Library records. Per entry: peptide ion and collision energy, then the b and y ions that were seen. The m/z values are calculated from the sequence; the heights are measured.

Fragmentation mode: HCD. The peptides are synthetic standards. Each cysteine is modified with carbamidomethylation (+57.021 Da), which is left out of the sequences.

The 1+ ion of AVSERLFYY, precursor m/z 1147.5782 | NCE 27
345.145 8 y2
543.289 73 b5
656.373 26 b6
761.398 100 y5
803.441 31 b7
966.504 97 b8
977.473 12 y7

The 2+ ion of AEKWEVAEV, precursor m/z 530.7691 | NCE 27
118.086 99 y1
201.087 92 b2
247.129 36 y2
318.166 28 y3
472.230 25 b8^2
644.304 27 b5
743.372 100 b6
814.409 99 b7
860.451 34 y7
943.452 74 b8

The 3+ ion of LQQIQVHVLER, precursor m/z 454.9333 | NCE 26
175.119 17 y1
242.150 100 b2
304.162 9 y2
327.190 24 y5^2
370.208 24 b3
376.724 17 y6^2
417.246 43 y3
424.243 3 b7^2
440.754 30 y7^2
473.777 1 b8^2
483.293 2 b4
497.296 67 y8^2
516.314 42 y4
561.325 96 y9^2
611.351 2 b5
625.354 20 y10^2
653.373 72 y5
710.420 1 b6
752.441 37 y6
880.500 40 y7
993.584 8 y8

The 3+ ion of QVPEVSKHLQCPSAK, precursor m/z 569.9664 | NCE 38
147.113 100 y1
218.150 30 y2
228.134 36 b2
402.235 87 y4
470.737 44 y8^2
562.265 42 y5
578.301 27 y10^2
627.835 40 y11^2
690.324 41 y6
692.356 27 y12^2
740.882 45 y13^2
803.408 68 y7
940.467 68 y8
1155.594 14 y10

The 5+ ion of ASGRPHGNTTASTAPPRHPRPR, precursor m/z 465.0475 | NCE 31
159.076 26 b2
175.119 16 y1
216.098 14 b3
263.166 14 y4^2
272.172 9 y2
303.659 29 b6^2
332.170 25 b7^2
338.202 17 y8^3
372.199 11 b4
389.191 60 b8^2
424.574 35 y11^3
439.715 13 b9^2
448.253 62 y12^3
481.936 36 y13^3
490.239 15 b10^2
506.799 89 y8^2
515.618 45 y14^3
525.757 16 b11^2
569.273 16 b12^2
572.640 23 y16^3
592.842 38 y10^2
606.311 25 b6
636.358 93 y11^2
671.876 100 y12^2
722.400 48 y13^2

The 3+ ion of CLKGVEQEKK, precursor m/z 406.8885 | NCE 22
138.108 54 y2^2
147.113 66 y1
266.658 41 y4^2
275.208 100 y2
331.179 35 y5^2
344.178 38 b6^2
408.208 30 b7^2
409.224 53 y7^2
459.238 82 b4
472.729 53 b8^2
473.272 81 y8^2
529.814 34 y9^2
532.309 63 y4
536.776 36 b9^2
558.307 72 b5
661.352 53 y5
687.349 70 b6

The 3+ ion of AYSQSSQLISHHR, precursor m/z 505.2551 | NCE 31
175.119 15 y1
225.122 1 y3^2
235.108 23 b2
268.638 3 y4^2
312.178 17 y2
322.140 3 b3
325.180 3 y5^2
381.722 3 y6^2
445.751 3 y7^2
449.237 14 y3
489.267 12 y8^2
532.783 42 y9^2
536.269 58 y4
596.813 11 y10^2
640.329 100 y11^2
649.353 34 y5
721.860 7 y12^2
762.437 21 y6
890.495 9 y7
977.528 11 y8
1064.560 23 y9

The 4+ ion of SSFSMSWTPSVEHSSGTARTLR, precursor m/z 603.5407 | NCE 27
175.071 9 b2
175.119 5 y1
322.140 4 b3
409.172 6 b4
499.930 40 y14^3
533.613 19 y15^3
543.294 8 y10^2
595.639 5 y16^3
607.815 7 y11^2
624.650 7 y17^3
657.350 4 y12^2
668.330 8 y18^3
697.341 6 y19^3
700.866 7 y13^2
749.392 100 y14^2
799.916 42 y15^2
892.956 14 y16^2
936.472 23 y17^2
1001.992 4 y18^2

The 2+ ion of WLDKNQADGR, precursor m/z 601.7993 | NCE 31
175.119 14 y1
232.140 63 y2
300.171 7 b2
394.704 17 y7^2
418.204 16 y4
452.218 34 y8^2
508.760 29 y9^2
546.263 14 y5
660.306 45 y6
788.401 27 y7
903.428 100 y8
971.458 8 b8
1016.512 14 y9

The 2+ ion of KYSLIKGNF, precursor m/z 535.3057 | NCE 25
166.086 9 y1
280.129 6 y2
292.166 32 b2
337.151 9 y3
379.198 6 b3
395.745 1 b7^2
452.766 31 b8^2
465.246 41 y4
471.258 2 y8^2
492.282 11 b4
578.330 23 y5
605.366 34 b5
691.414 14 y6
733.461 16 b6
778.446 100 y7
790.482 6 b7
904.525 4 b8
941.509 87 y8

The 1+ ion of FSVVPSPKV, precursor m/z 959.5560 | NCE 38
235.108 33 b2
246.181 38 y2
334.176 16 b3
343.234 100 y3
430.266 23 y4
433.245 2 b4
527.319 29 y5
626.387 4 y6

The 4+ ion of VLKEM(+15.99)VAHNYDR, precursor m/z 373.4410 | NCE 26
175.119 31 y1
213.160 2 b2
284.130 1 y4^2
290.146 12 y2
352.659 21 y5^2
388.178 17 y6^2
426.868 71 y10^3
437.712 13 y7^2
453.209 26 y3
464.563 100 y11^3
511.230 16 y8^2
567.252 85 y4
575.751 86 y9^2
639.798 51 y10^2
704.311 34 y5
775.348 23 y6
874.417 13 y7

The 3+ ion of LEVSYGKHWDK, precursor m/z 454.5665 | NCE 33
147.113 39 y1
243.134 82 b2
262.140 27 y2
293.143 6 y4^2
385.701 12 y6^2
448.219 32 y3
467.233 44 y7^2
510.749 100 y8^2
560.283 53 y9^2
585.278 50 y4
624.804 33 y10^2
713.373 11 y5
770.394 61 y6
933.458 34 y7
1020.490 51 y8